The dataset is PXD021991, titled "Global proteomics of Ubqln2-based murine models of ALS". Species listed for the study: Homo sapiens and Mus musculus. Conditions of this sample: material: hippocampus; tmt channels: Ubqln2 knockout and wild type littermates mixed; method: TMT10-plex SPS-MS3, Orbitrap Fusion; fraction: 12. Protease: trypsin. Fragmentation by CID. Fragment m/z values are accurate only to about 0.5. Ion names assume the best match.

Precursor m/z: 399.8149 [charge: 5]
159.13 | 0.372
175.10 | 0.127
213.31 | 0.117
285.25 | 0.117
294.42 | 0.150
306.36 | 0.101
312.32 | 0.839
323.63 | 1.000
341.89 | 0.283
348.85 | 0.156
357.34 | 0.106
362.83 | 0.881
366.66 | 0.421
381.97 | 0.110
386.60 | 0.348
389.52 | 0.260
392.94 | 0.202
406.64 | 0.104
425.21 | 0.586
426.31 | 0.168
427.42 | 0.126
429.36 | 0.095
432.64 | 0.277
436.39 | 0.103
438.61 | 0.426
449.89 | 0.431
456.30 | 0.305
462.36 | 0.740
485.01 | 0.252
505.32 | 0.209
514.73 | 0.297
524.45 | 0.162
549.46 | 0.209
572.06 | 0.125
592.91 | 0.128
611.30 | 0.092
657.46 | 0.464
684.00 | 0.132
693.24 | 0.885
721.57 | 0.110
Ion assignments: b8++ (693.24); b2++ (362.83); y2 (312.32); b8+++ (462.36); y3 (425.21); b7++ (657.46); y7++ (449.89); b7+++ (438.61); imm W (159.13); y8++ (514.73); y5++ (341.89); b4++ (485.01); b5++ (549.46); y3 M+1 (426.31); b9+++ (524.45); b1++ or y7-H2O+++ (294.42); b8-H2O++ (684.00); b6++ (592.91); y1 (175.10); y9++ (572.06); y3++ (213.31); y6++ (406.64); y4++ (306.36); y4 (611.30)
Potential peptides:
  (+229.16)-K(+229.16)HEDESEAWLHR (confidence 99%)
Modified residues: a TMT 6/10/11-plex tag on the N-terminus and a TMT 6/10/11-plex tag on K1; Chemical formula: C82[13C]8H137N23[15N]2O26; Error: +0.3 ppm; Precursor neutral mass: 1994.038 Da; Order not shown by the fragments: K1-H2